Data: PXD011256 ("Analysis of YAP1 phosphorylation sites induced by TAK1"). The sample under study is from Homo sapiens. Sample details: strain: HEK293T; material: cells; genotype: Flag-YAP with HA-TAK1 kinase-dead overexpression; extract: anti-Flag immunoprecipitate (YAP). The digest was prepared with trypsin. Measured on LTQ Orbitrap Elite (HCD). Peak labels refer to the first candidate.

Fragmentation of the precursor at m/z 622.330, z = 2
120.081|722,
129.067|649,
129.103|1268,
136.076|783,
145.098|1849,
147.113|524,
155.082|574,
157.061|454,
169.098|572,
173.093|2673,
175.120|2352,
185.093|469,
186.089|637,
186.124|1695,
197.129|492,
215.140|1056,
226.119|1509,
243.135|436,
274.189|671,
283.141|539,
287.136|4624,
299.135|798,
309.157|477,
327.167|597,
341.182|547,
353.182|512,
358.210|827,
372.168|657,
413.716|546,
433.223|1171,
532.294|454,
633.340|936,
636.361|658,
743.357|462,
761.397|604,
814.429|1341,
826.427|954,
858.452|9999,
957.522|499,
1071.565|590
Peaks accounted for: 858.452 is y7+ | 287.136 is b3+ | 173.093 is b2+ | 145.098 is a2+ | 226.119 is int PQ | 433.223 is y3+ | 633.340 is y5+ | 186.089 is int AN | 761.397 is y6+ | 327.167 is int PQT | 1071.565 is y9+ | 155.082 is b2-H2O+ | 957.522 is y8+ | 197.129 is int VP | 309.157 is int PQT-H2O | 532.294 is y4+
First choice: TANVPQTVPM(ox)R(me), about even